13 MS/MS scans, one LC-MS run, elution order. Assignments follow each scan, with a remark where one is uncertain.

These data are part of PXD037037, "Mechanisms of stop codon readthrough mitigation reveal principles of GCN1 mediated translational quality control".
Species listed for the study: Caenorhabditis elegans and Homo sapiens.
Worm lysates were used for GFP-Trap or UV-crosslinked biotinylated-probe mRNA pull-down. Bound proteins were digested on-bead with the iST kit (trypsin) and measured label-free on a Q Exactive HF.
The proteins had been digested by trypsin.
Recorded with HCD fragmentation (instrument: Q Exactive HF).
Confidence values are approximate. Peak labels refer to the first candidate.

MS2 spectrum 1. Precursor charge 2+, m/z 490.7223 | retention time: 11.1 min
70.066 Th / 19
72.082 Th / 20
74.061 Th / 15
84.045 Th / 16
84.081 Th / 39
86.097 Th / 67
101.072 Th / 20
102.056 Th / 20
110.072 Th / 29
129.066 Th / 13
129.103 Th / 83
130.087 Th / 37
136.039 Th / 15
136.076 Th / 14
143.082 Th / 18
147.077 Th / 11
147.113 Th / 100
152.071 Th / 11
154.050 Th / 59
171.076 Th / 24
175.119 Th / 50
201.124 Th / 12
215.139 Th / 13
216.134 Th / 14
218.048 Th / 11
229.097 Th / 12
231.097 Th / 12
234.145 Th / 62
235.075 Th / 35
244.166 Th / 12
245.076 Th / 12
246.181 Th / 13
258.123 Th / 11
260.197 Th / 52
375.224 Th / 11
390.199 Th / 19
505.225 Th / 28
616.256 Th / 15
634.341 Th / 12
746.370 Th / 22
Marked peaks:
imm E-H2O 84.045
imm K-NH3 84.081
imm L/I 86.097
imm Q 101.072
imm E 102.056
y1-H2O+ 129.103
y1-NH3+ 130.087
y1+ 147.113
b2-CH4SO+ 171.076
b2+ 235.075
y4+ 390.199
y5+ 505.225
y6-NH3+ 616.256
y7+ 746.370
Proposed sequence: SM[Oxidation]LQN[Deamidated]GGEK, 99%
Calculated mass: 979.4281 Da; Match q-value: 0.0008

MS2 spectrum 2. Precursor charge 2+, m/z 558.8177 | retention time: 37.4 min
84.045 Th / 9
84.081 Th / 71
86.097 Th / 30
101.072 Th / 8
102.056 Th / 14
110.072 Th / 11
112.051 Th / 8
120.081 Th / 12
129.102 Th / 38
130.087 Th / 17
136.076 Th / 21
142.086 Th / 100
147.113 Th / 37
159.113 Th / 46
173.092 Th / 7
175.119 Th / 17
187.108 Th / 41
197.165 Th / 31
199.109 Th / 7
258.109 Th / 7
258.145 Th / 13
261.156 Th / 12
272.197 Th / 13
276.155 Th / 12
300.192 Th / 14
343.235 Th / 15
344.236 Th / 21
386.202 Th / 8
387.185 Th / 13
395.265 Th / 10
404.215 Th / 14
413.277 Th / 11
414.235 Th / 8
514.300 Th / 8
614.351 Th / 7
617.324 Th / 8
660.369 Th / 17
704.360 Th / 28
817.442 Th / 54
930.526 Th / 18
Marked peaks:
imm E-H2O 84.045
imm K-NH3 84.081
imm L/I 86.097
imm Q 101.072
imm E 102.056
y1-H2O+ 129.102
y1-NH3+ 130.087
y1+ 147.113
a1+ 159.113
int(QE) 258.109
y2-H2O+ 258.145
a2+ 272.197
y2+ 276.155
b2+ 300.192
y3-H2O+ 386.202
y3-NH3+ 387.185
b3-H2O+ 395.265
y3+ 404.215
b3+ 413.277
int(LSNV) 414.235
b5+ 614.351
y5+ 617.324
y6+ 704.360
y7+ 817.442
y8+ 930.526
Proposed sequence: K[Carboxymethyl]LLSNVQEK, 75% / other, 25%

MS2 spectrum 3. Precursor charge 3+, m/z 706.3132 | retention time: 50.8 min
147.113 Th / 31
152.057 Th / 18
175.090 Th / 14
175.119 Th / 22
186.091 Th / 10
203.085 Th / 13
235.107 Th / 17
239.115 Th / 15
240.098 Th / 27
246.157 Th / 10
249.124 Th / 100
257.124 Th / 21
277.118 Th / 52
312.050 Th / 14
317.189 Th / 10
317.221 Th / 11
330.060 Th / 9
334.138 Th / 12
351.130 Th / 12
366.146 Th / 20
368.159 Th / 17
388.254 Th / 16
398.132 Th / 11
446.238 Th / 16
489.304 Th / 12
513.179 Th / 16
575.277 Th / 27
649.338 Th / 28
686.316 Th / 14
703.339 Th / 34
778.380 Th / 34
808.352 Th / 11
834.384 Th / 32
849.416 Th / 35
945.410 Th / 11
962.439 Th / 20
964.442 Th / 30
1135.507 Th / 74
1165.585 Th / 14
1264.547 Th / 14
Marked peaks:
a2+ 175.090
y1+ 175.119
b2+ 203.085
y2+ 246.157
y3+ 317.189
b3+ 366.146
y4+ 446.238
b4+ 513.179
y5+ 575.277
y6-NH3+ 686.316
y6+ 703.339
y7+ 834.384
y8-NH3+ 945.410
y8+ 962.439
Proposed sequence: MAYM[Oxidation]QQQQQQMQEEAAR picked at isotope +2, 98%
Calculated mass: 2113.8979 Da; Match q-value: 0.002

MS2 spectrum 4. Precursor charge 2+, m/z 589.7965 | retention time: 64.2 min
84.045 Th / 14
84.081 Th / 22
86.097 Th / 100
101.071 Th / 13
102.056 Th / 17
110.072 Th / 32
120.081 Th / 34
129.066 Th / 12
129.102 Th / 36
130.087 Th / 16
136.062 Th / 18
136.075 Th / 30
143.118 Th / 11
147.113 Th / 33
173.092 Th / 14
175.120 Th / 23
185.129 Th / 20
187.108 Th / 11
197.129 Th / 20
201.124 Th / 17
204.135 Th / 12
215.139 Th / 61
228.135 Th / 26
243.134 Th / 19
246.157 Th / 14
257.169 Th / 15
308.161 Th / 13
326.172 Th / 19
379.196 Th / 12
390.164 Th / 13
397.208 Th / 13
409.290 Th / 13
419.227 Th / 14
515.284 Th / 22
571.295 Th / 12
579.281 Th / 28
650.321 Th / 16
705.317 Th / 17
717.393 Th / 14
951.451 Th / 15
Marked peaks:
imm E-H2O 84.045
imm L/I 86.097
imm E 102.056
imm F 120.081
y1+ 175.120
b2+ 228.135
y2+ 246.157
y6+ 705.317
y8+ 951.451
Proposed sequence: INFVTENDAR, 60% / other, 40%

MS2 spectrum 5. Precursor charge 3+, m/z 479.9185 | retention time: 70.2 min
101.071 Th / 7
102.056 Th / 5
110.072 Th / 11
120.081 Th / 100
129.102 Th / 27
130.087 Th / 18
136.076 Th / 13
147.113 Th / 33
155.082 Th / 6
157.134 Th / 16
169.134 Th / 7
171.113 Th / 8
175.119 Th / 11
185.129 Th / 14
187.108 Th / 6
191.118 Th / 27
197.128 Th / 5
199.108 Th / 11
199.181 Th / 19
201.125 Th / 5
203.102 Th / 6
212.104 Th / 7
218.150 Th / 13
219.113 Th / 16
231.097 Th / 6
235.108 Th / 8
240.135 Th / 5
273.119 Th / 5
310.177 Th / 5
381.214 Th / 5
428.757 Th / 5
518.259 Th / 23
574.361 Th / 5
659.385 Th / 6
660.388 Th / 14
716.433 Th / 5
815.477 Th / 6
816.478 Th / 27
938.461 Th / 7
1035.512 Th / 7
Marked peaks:
imm Q 101.071
imm E 102.056
imm F 120.081
y1-H2O+ 129.102
y1-NH3+ 130.087
imm Y 136.076
y1+ 147.113
int(AL-CO) 157.134
int(AL) 185.129
a2+ 191.118
int(PN) 212.104
b2+ 219.113
int(AY) 235.108
y2+ 310.177
y3+ 381.214
y8++ 518.259
y7+ 938.461
y8+ 1035.512
Proposed sequence: FALAPNEQK[Carboxymethyl]AYK, 70% / other, 30%

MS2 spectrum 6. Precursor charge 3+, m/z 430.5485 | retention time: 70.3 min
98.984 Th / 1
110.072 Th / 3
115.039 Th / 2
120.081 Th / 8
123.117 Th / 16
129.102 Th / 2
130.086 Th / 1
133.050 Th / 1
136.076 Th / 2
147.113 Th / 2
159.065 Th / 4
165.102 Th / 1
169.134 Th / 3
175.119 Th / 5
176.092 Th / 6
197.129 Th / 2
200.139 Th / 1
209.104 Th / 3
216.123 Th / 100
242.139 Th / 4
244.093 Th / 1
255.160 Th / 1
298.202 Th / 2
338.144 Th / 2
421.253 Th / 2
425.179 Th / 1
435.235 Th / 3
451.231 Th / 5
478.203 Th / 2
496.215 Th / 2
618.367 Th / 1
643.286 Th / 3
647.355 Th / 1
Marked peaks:
imm H 110.072
imm F 120.081
imm Y 136.076
y1+ 175.119
b2+ 209.104
b3+ 338.144
b4+ 425.179
y3+ 451.231
b5-H2O+ 478.203
b5+ 496.215
b6+ 643.286
y5+ 647.355
Proposed sequence: AHESAFPVP[Oxidation]YR, 60% / AHESAFP[Oxidation]VPYR, 10% / other, 30%
Too few site-determining ions to place the modification firmly.

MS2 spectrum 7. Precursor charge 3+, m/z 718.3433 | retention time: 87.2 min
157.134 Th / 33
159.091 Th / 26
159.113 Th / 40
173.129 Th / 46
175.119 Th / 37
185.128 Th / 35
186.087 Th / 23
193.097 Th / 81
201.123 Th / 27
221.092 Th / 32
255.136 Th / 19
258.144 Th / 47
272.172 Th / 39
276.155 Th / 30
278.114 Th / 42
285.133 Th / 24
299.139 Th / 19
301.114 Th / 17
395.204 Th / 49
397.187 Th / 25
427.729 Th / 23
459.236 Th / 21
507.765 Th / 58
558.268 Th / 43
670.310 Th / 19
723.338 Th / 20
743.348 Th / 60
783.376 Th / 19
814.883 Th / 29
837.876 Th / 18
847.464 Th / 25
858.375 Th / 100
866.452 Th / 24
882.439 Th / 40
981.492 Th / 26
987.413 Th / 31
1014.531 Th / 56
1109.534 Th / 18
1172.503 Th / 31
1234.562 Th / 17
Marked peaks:
a2+ 157.134
y1+ 175.119
b2+ 185.128
int(GGA) 186.087
int(N[Deamidated]GQ) 301.114
y3+ 395.204
y4+ 558.268
y6+ 743.348
b7+ 783.376
y7+ 858.375
b8+ 882.439
y8+ 987.413
y11+ 1172.503
Proposed sequence: LAEQFHGVVGGAEN[Deamidated]GQYGYR, 99%
Calculated mass: 2151.9974 Da; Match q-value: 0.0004

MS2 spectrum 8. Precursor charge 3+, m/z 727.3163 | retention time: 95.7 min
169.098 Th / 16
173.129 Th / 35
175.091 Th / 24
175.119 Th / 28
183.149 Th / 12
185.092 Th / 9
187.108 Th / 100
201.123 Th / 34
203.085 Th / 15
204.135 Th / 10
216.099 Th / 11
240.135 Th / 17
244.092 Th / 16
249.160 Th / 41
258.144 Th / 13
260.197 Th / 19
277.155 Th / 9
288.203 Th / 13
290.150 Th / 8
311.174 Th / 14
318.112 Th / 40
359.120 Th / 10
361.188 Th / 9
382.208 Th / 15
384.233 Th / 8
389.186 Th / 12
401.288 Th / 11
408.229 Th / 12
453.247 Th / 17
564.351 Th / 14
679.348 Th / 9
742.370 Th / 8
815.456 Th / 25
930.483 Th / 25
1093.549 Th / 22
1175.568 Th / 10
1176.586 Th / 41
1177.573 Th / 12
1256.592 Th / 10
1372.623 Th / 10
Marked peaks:
a2+ 175.091
y1+ 175.119
b2+ 203.085
y2+ 288.203
b3+ 318.112
int(DQD) 359.120
y3+ 401.288
y7++ 408.229
y4+ 564.351
y7+ 815.456
y8+ 930.483
y9+ 1093.549
Proposed sequence: MADVM[Oxidation]DQDYYDGGHYIIR picked at isotope +2, 98%
Calculated mass: 2176.9194 Da; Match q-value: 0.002

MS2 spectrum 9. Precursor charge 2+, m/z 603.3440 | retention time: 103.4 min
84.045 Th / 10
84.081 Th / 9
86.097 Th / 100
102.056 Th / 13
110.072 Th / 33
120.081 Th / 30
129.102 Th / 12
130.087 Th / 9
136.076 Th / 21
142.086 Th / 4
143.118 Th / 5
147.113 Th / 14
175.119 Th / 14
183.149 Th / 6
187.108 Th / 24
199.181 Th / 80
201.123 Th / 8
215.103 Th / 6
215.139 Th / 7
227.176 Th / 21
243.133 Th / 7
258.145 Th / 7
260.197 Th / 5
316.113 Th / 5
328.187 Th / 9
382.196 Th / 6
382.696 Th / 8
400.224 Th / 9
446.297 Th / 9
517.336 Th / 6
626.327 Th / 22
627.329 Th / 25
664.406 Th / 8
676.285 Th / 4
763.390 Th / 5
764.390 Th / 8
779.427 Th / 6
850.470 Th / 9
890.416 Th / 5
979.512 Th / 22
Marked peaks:
imm E-H2O 84.045
imm K-NH3 84.081
imm L/I 86.097
imm E 102.056
imm F 120.081
y1-H2O+ 129.102
y1-NH3+ 130.087
y1+ 147.113
a2+ 199.181
int(IE-CO) 215.139
b2+ 227.176
int(IE) 243.133
int(AK[Carboxymethyl]) 258.145
y2+ 260.197
int(EAD) 316.113
y3+ 446.297
y4+ 517.336
y5+ 664.406
y6+ 779.427
y7+ 850.470
y8+ 979.512
Proposed sequence: LIEADFAK[Carboxymethyl]LK, 75% / other, 25%

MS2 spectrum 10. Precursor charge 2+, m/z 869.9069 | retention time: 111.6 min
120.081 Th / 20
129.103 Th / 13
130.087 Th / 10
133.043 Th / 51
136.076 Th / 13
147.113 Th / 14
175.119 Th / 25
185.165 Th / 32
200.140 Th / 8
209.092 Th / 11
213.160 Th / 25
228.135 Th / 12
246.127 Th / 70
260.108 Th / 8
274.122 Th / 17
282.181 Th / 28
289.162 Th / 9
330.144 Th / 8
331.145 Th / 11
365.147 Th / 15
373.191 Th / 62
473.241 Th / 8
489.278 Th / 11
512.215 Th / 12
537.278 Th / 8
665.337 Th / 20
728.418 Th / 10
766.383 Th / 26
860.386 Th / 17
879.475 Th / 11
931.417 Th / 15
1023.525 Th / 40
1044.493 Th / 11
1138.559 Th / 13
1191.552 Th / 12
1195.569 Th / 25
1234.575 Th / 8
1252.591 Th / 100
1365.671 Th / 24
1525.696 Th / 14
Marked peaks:
imm F 120.081
y1-H2O+ 129.103
y1-NH3+ 130.087
imm Y 136.076
y1+ 147.113
b2-H2O+ 209.092
y3+ 473.241
y7+ 931.417
y8+ 1044.493
Proposed sequence: EPSSFFISNQEYYK, 90%
Calculated mass: 1737.7886 Da; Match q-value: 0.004

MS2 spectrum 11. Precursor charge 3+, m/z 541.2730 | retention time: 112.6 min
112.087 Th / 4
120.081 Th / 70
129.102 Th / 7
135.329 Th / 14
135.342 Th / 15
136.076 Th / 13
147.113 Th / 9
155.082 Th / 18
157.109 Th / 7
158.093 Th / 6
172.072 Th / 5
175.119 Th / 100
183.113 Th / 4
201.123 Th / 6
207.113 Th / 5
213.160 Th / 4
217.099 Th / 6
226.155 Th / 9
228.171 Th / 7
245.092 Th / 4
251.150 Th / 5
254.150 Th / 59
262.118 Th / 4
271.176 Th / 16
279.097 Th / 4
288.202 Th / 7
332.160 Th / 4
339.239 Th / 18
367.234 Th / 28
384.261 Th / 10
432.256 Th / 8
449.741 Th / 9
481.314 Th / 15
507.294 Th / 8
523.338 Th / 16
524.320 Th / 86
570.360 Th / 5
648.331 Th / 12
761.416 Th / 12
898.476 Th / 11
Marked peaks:
imm R-NH3 112.087
imm F 120.081
y1-H2O+ 157.109
y1-NH3+ 158.093
y1+ 175.119
b2-NH3+ 245.092
b2+ 262.118
y4+ 432.256
y8++ 449.741
y6+ 648.331
y7+ 761.416
y8+ 898.476
Proposed sequence: FNDTFVHITDISGR, 90%
Calculated mass: 1620.7896 Da; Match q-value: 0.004

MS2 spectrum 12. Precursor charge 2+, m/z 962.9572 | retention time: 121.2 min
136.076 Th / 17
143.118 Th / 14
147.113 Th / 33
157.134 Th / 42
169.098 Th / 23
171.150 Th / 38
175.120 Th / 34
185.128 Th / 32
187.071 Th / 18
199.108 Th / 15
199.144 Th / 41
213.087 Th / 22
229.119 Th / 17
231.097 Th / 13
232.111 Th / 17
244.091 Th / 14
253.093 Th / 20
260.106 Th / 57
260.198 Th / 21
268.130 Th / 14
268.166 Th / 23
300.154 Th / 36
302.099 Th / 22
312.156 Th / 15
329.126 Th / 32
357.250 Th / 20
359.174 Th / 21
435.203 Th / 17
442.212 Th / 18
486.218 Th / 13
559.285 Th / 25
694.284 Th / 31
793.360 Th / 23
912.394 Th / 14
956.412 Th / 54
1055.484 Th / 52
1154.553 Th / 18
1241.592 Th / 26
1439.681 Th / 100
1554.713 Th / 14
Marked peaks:
imm Y 136.076
a2+ 157.134
int(VV-CO) 171.150
y1+ 175.120
b2+ 185.128
int(DA) 187.071
int(PT) 199.108
int(VV) 199.144
int(DP) 213.087
int(LD) 229.119
b3+ 300.154
int(DAD) 302.099
y3+ 435.203
b5+ 486.218
y6+ 694.284
y7+ 793.360
y8+ 956.412
y9+ 1055.484
y10+ 1154.553
y11+ 1241.592
y13+ 1439.681
y14+ 1554.713
Proposed sequence: ALDADPTSVVYVGSDMER, 99%
Calculated mass: 1923.8884 Da; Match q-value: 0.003

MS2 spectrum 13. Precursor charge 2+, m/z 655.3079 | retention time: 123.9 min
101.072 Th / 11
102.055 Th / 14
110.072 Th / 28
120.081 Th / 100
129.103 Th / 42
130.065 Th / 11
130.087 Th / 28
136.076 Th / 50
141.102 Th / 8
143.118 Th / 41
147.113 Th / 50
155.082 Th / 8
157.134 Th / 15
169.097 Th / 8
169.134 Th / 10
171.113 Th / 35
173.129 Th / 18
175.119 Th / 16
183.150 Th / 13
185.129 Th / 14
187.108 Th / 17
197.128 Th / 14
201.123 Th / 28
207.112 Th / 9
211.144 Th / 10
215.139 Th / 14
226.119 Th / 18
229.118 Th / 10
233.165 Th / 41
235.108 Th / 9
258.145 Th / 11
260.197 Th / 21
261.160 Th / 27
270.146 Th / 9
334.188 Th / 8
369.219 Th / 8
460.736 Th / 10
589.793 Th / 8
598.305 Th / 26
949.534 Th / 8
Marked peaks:
y1-H2O+ 129.103
y1-NH3+ 130.087
a2+ 143.118
y1+ 147.113
b2+ 171.113
b3+ 258.145
y2+ 260.197
Proposed sequence: VASDSW[Dioxidation]WADLK, 20% / VASDSWW[Dioxidation]ADLK, 20% / other, 60%
Too few site-determining ions to place the modification firmly.